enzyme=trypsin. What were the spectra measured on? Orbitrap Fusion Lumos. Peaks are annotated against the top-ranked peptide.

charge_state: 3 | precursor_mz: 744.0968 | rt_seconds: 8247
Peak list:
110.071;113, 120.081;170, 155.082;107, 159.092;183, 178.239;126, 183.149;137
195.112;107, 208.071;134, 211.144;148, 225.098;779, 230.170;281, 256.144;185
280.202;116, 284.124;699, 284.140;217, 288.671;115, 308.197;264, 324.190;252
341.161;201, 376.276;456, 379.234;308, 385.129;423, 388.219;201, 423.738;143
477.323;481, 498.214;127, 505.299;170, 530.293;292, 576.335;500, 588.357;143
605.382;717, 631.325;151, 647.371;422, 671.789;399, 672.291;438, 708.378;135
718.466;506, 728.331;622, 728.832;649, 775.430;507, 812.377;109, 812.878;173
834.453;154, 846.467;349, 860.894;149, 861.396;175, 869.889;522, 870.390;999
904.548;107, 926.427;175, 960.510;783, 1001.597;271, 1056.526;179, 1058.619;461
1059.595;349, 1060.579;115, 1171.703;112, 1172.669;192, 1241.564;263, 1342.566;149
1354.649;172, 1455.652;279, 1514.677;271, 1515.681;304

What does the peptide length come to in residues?
Residues: 16.

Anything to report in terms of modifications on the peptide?
Yes; a TMT 6/10/11-plex tag on the N-terminus and a TMT 6/10/11-plex tag on K16.

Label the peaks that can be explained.
376.276 is y1 +K(tmt) | 477.323 is y2 +T | 605.382 is y3 +Q | 718.466 is y4 +I | 904.548 is y5 +W | 1001.597 is y6 +P | 1058.619 is y7 +G | 1171.703 is y8 +I | 505.299 is b2 +(tmt)-QF | 576.335 is b3 +A | 647.371 is b4 +A | 775.430 is b5 +Q | 846.467 is b6 +A | 960.510 is b7 +N | 1172.669 is b9 +VI | 588.357 is y3-NH3 | 341.161 is int(GPW) | 120.081 is imm. F | 159.092 is imm. W | 230.170 is cleaved tag

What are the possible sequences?
(tmt)-QFAAQANVIGPWIQTK(tmt) - confident, 99%